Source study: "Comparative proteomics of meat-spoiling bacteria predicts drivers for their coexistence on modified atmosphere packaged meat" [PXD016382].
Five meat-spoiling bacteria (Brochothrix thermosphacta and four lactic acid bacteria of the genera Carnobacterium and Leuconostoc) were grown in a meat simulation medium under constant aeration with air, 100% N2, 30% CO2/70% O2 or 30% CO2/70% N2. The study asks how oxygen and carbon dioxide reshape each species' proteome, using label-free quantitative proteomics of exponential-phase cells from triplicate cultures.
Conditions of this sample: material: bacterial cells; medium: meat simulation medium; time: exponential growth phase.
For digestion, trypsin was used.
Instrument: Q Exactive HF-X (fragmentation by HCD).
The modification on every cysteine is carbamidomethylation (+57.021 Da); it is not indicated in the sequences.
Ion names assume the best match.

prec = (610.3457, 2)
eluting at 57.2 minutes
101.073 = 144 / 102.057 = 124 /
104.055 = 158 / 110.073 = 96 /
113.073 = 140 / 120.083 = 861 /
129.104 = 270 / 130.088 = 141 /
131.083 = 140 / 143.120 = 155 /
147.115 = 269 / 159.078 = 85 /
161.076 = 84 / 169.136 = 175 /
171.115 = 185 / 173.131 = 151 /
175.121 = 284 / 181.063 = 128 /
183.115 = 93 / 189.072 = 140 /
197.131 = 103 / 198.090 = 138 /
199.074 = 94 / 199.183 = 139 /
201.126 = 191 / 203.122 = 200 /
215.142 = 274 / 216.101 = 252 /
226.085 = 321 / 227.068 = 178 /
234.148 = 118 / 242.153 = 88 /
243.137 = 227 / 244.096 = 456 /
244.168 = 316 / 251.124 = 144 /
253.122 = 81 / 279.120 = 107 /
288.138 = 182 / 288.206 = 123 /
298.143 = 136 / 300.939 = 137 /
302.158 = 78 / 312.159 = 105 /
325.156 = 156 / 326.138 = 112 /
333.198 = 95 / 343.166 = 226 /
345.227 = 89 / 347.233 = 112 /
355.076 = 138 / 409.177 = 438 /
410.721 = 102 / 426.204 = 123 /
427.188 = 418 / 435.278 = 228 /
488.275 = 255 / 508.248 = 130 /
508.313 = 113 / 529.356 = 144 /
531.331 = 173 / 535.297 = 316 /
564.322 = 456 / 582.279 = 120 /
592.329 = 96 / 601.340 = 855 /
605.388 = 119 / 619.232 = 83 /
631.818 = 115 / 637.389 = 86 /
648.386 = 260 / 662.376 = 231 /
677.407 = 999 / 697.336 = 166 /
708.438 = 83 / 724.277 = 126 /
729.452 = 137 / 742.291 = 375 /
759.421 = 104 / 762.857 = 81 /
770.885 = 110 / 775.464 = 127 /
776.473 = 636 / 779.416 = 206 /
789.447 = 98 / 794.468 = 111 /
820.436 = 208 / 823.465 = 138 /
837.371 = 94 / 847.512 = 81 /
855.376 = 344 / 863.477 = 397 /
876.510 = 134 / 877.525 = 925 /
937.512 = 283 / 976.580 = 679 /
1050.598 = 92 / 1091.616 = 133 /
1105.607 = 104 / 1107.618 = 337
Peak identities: a1 (101.07); imm(E) (102.06); imm(F) (120.08); internal-VT-CO (173.13); y1 (175.12); internal-VT-H2O (183.12); internal-VT (201.13); internal-IE-CO (215.14); a2 (216.10); b2-H2O (226.09); b2-NH3 (227.07); internal-IE (243.14); b2 (244.10); y2 (288.21); b3-H2O (325.16); b3-NH3 (326.14); b3 (343.17); b4-H2O (426.20); b4-NH3 (427.19); y3 (435.28); y4 (564.32); parent-H2O++ (601.34); y5 (677.41); y6 (776.47); y7 (877.53); y9 (1091.62)
ID: QDVTVIEFLR, probability 99%
Modifications: none; Molecular formula: C55H90N14O17; Calculated monoisotopic mass: 1218.6608 Da; Precursor mass error: +13.1 ppm; Backbone bonds with an ion: 9 of 9; Protein: tRNA epoxyqueuosine(34) reductase QueG (queG, A0AAW9KA88); Location: 350-359; Species: Carnobacterium maltaromaticum; Neutral mass: 1218.677 Da
Further peaks fit a co-eluting peptide: IGLNDSIFTIK (2+), giving y1 (147.12); b2 (171.12); y6 (708.44); y7 (823.47); y8 (937.51); y9 (1050.60); y10 (1107.62)